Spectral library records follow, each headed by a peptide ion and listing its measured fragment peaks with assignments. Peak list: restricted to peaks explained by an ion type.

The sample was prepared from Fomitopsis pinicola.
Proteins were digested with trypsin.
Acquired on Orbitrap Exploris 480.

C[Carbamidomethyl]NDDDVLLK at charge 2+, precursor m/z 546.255
129.102,0.494 "y1-H2O"
130.086,0.480 "y1-NH3"
133.043,1.000 "a1"
147.113,0.767 "y1"
258.056,0.133 "b2-NH3"
260.198,0.680 "y2"
275.081,0.140 "b2"
373.081,0.119 "b3-NH3"
373.280,0.260 "y3"
445.158,0.141 "int. DDDV"
472.346,0.095 "y4"
587.375,0.131 "y5"
603.135,0.136 "b5-NH3"
620.161,0.173 "b5"
817.428,0.310 "y7"
914.450,0.132 "y8-NH3"
Estimated probability: 0.99

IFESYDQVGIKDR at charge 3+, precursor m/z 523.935
120.081,1.000 "immonium F"
136.076,0.664 "immonium Y"
175.119,0.284 "y1"
199.071,0.064 "int. ES-H2O"
217.083,0.061 "int. ES"
233.165,0.348 "a2"
249.124,0.169 "int. FE-CO"
261.160,0.090 "b2"
277.118,0.181 "int. FE"
399.731,0.111 "y7-NH3^2+"
418.244,0.104 "y3"
465.753,0.112 "y8^2+"
588.345,0.547 "y5"
590.803,0.176 "y10^2+"
646.319,0.115 "y11-H2O^2+"
655.316,0.065 "y11^2+"
687.415,0.227 "y6"
728.854,0.071 "y12^2+"
815.479,0.135 "y7"
930.502,0.213 "y8"
1093.564,0.064 "y9"
1180.601,0.148 "y10"
Estimated probability: 0.99

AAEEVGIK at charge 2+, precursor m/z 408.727
129.102,0.989 "y1-H2O"
130.086,0.188 "y1-NH3"
143.082,0.414 "b2"
147.113,1.000 "y1"
317.216,0.217 "y3"
416.286,0.281 "y4"
545.324,0.220 "y5"
674.376,0.416 "y6"
745.403,0.220 "y7"
Estimated probability: 0.99

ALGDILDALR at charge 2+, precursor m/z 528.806
157.133,1.000 "a2"
175.119,0.088 "y1"
185.128,0.358 "b2"
286.139,0.094 "int. LGD"
357.177,0.117 "b4"
359.239,0.183 "y3"
474.268,0.143 "y4"
587.347,0.320 "y5"
700.434,0.314 "y6"
815.458,0.165 "y7"
872.483,0.942 "y8"
Estimated probability: 0.99

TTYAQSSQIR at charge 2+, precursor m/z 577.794
136.075,1.000 "immonium Y"
175.104,0.331 "a2"
185.092,0.154 "b2-H2O"
200.102,0.043 "int. AQ"
203.102,0.297 "b2"
207.112,0.165 "int. YA-CO"
216.096,0.029 "int. QS"
235.107,0.085 "int. YA"
237.123,0.130 "int. TY-CO"
265.117,0.051 "int. TY"
288.201,0.085 "y2"
348.155,0.226 "b3-H2O"
350.688,0.060 "y6-H2O^2+"
366.165,0.076 "b3"
437.203,0.037 "b4"
503.294,0.151 "y4"
590.323,0.542 "y5"
700.377,0.055 "y6-H2O"
701.353,0.065 "y6-NH3"
718.380,0.662 "y6"
771.400,0.034 "y7-H2O"
772.393,0.079 "y7-NH3"
789.419,0.783 "y7"
935.457,0.047 "y8-NH3"
952.480,0.724 "y8"
Estimated probability: 0.99